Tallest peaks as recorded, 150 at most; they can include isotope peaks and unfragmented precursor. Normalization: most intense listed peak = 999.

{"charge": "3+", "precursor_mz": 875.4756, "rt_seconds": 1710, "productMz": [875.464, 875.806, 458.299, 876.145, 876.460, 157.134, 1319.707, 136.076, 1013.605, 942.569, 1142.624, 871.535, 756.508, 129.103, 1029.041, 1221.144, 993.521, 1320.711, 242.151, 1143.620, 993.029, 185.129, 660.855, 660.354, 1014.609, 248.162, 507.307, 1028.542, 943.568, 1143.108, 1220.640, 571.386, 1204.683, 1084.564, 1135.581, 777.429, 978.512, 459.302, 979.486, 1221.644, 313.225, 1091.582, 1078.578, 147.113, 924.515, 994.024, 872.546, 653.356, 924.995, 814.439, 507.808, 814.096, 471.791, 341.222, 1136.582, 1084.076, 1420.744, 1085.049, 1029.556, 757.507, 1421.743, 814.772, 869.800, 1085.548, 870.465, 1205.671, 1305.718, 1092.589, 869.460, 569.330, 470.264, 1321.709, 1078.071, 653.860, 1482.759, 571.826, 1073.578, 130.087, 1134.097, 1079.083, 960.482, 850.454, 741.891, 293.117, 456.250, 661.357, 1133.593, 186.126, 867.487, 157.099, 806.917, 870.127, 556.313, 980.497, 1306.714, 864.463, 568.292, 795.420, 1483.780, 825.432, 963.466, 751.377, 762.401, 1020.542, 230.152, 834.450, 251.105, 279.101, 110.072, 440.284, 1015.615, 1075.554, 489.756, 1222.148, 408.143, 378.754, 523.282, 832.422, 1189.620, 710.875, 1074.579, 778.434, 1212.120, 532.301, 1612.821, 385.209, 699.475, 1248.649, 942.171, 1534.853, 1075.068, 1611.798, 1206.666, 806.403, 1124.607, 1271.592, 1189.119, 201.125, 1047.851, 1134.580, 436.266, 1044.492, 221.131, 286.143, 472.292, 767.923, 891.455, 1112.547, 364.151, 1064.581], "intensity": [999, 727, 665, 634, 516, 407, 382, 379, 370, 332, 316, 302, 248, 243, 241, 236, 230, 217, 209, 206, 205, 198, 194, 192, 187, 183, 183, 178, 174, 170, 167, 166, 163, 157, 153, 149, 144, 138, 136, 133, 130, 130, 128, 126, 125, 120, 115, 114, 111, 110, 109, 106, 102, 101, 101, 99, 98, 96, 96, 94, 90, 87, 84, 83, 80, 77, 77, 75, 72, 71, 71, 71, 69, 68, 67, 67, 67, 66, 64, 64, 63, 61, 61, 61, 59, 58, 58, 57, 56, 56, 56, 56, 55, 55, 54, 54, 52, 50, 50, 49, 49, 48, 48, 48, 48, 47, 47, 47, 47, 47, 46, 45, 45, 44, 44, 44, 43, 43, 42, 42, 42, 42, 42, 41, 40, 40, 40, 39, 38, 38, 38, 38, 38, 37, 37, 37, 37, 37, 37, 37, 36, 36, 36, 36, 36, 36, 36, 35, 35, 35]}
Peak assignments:
mz,ion
147.113,y1 +K
248.162,y2 +T
458.299,y4 +PL
571.386,y5 +L
699.475,y6 +K
756.508,y7 +G
378.754,y7++
871.535,y8 +D
436.266,y8++
942.569,y9 +A
471.791,y9++
1013.605,y10 +A
507.307,y10++
1142.624,y11 +E
571.826,y11++
1305.718,y12 +Y
653.356,y12++
1420.744,y13 +D
710.875,y13++
867.487,y16++ +SIL
993.029,y19++ +HGG
1028.542,y20++ +A
1078.071,y21++ +V
1220.640,y24++ +GVE
814.096,y24+++
185.129,b2 +AI
242.151,b3 +G
341.222,b4 +V
470.264,b5 +E
569.330,b6 +V
777.429,b8 +AH
834.450,b9 +G
978.512,b11 +GS
489.756,b11++
1091.582,b12 +I
1204.683,b13 +L
1319.707,b14 +D
660.354,b14++
1482.759,b15 +Y
741.891,b15++
1611.798,b16 +E
806.403,b16++
963.466,b20++
1084.076,b22++ +KL
1189.119,b24++ +PL
129.103,y1-H2O
130.087,y1-NH3
230.152,y2-H2O
440.284,y4-H2O
1133.593,y22-H2O++
1212.120,y24-NH3++
960.482,b11-H2O
1073.578,b12-H2O
1075.554,b22-NH3++
157.134,a2
313.225,a4
869.460,precursor-H2O+++
157.099,int GV
186.126,int GK
201.125,int SI
251.105,int DY-CO
279.101,int DY
286.143,int GVE
293.117,int YE
364.151,int YEA
385.209,int GVEV
408.143,int DYE
110.072,H immonium
136.076,Y immonium
459.302,y4 M+1
472.292,y9++ M+1
507.808,y10++ M+1
653.860,y12++ M+1
660.855,b14++ M+1
661.357,b14++ M+2
757.507,y7 M+1
778.434,b8 M+1
869.800,precursor-H2O+++ M+1
870.127,precursor-H2O+++ M+2
870.465,precursor-H2O+++ M+3
943.568,y9 M+1
1014.609,y10 M+1
1015.615,y10 M+2
1029.041,y20++ M+1
1074.579,b12-H2O M+1
1078.578,y21++ M+1
1079.083,y21++ M+2
1092.589,b12 M+1
1134.097,y22-H2O++ M+1
1143.620,y11 M+1
1189.620,b24++ M+1
1221.144,y24++ M+1
1221.644,y24++ M+2
1222.148,y24++ M+3
1306.714,y12 M+1
1320.711,b14 M+1
1321.709,b14 M+2
1421.743,y13 M+1
Sequence: AIGVEVAHGGSILDYEAADGKLPLTK
Estimated confidence: confident, 99%
Also possible: none
Modifications: none
Molecular formula: C117H190N30O38
Calculated mass: 2623.3857 Da
Mass error: +7.3 ppm
Bonds covered: 23 of 25
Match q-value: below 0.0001
Source protein: Alcohol dehydrogenase (DEACI_1273, A0A8S0X475)
Order taken from the database: A1-I2, P23-L24

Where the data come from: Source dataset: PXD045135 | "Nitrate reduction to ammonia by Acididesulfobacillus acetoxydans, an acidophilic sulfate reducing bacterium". The analysed material came from Acididesulfobacillus acetoxydans. The proteins underwent trypsin digestion. Acquisition details: instrument Orbitrap Exploris 480, fragmentation HCD.